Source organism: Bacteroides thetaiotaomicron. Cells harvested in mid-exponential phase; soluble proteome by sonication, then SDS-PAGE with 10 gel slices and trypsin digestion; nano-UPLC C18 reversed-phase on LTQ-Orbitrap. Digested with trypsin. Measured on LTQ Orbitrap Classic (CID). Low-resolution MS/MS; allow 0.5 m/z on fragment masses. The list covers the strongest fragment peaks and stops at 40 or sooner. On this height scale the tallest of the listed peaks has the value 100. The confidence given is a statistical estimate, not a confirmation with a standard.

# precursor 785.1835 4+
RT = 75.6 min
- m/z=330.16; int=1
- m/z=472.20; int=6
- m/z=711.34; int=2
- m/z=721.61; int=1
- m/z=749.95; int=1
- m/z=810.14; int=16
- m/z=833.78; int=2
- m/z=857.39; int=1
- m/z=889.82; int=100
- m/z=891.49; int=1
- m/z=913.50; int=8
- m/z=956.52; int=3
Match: AAEEAPAAPPAPPAPTKEEVLLTEIRDLLK
Assignment confidence: 90%
Next best: none in contention
Mods: none | Mass error: +0.9 ppm | Explained intensity: 90% | Cleavages seen: 4 of 29 | Protein match: Large-conductance mechanosensitive channel (mscL, Q89ZV7) | Species: Bacteroides thetaiotaomicron | Stretches of unproven order: A1-E3, E4-A5, P6-A7, P9-K30
Marked peaks:
- m/z=330.16; int=1; id=?
- m/z=472.20; int=6; id=b5
- m/z=711.34; int=2; id=b8
- m/z=721.61; int=1; id=?
- m/z=749.95; int=1; id=?
- m/z=810.14; int=16; id=y22 3+
- m/z=833.78; int=2; id=y23 3+
- m/z=857.39; int=1; id=?
- m/z=889.82; int=100; id=y25 3+
- m/z=891.49; int=1; id=?
- m/z=913.50; int=8; id=?
- m/z=956.52; int=3; id=y27 3+